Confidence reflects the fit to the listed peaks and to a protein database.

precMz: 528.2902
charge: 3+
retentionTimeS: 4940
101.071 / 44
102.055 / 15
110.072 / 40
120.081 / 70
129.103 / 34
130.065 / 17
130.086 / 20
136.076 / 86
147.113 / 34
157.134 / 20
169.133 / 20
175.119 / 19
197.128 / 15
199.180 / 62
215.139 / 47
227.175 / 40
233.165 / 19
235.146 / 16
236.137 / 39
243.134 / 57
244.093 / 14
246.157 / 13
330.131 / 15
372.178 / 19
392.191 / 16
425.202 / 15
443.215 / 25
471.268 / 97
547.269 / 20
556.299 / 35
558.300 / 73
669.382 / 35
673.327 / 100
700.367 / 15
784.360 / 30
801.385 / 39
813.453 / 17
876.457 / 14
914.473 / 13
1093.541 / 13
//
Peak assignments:
ion	m/z
y_1 +R	175.119
y_2 +A	246.157
y_4 +PQ	471.268
y_4^2	236.137
y_5 +S	558.300
y_6 +D	673.327
y_7 +Q	801.385
y_8 +L	914.473
b_2 +LL	227.175
b_6	669.382
y_7-NH3	784.360
y_7-H2O^2	392.191
a_2	199.180
internal LE-CO	215.139
internal LE	243.134
internal QD	244.093
internal EEA	330.131
internal LEE	372.178
internal LEEA	443.215
Q immonium	101.071
E immonium	102.055
Hits: {"LLLEEALQDSPQAR": 0.90}
Chemical formula: C68H115N19O24; Theoretical neutral mass: 1581.8362 Da; Precursor mass error: +7.9 ppm; Cleavages seen: 8 of 13; Organism: Mus musculus; Stretches of unproven order: L3-A6, P11-Q12

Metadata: Sample: Mus musculus. Sample details: strain: C57BL/10J; extract: SDS lysate, MED FASP LysC and trypsin digest. Digestion protease: trypsin. Instrument: Q Exactive HF; fragmentation: HCD.